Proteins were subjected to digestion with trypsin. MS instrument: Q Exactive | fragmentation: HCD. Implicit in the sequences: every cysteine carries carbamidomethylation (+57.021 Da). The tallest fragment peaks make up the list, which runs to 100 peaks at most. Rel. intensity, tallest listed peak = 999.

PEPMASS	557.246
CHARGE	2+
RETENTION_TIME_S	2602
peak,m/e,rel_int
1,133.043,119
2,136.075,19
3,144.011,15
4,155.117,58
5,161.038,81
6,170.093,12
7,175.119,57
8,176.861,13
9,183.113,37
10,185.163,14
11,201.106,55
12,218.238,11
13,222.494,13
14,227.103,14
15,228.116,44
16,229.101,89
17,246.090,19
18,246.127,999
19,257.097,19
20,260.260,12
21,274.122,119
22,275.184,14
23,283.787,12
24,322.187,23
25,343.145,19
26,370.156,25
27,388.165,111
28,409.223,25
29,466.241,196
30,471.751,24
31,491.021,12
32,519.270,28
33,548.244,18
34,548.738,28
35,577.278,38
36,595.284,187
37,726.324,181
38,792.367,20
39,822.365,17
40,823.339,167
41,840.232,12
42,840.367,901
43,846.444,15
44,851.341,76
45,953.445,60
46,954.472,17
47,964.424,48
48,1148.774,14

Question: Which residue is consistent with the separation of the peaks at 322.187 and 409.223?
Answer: Observed 87.036, residue mass 87.032, matched to serine (S).

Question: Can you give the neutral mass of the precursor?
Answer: Take the m/z, subtract 1.00728, multiply what remains by 2, and you get 1112.477 Da.

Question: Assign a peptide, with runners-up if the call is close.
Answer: CINMEGSFR
Confidence: 0.99
Alternatives: none

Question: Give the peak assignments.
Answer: 246.13 a2; 840.37 y7; 466.24 y4; 595.28 y5; 726.32 y6; 823.34 y7-17; 274.12 b2; 133.04 a1; 388.17 b3; 953.45 y8; 175.12 y1; 577.28 y5-18; 370.16 b3-18; 409.22 y3; 322.19 y2; 246.09 int(NM); 548.24 parent-18(2+)

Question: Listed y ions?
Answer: y1, y2, y3, y4, y5, y6, y7 and y8.

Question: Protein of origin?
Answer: Latent-transforming growth factor beta-binding protein 2 (Ltbp2, O08999), residues 1016 to 1024.